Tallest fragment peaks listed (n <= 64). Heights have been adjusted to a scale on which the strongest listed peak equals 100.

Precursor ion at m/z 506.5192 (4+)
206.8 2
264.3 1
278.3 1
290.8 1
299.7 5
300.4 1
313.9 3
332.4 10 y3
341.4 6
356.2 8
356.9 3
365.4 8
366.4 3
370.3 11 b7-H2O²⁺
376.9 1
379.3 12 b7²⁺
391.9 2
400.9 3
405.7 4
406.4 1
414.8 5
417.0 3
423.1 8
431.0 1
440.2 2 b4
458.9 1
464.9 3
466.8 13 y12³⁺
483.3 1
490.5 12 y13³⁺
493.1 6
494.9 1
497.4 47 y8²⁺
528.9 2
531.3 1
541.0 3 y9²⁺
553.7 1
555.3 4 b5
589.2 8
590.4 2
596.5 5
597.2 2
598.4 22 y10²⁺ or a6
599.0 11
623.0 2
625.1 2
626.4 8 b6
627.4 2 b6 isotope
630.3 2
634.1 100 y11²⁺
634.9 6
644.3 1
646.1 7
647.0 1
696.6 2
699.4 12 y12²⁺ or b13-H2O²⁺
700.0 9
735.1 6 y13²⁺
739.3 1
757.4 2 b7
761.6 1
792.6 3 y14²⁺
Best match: GRLIDAMADSQAWLYGKK (99%)
Elemental formula: C90H143N25O26S
Explained intensity: 64%
Bonds covered: 7 of 17

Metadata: Protein cleavage by trypsin. Measured on LTQ Orbitrap (CID). Fragment m/z values are accurate only to about 0.5.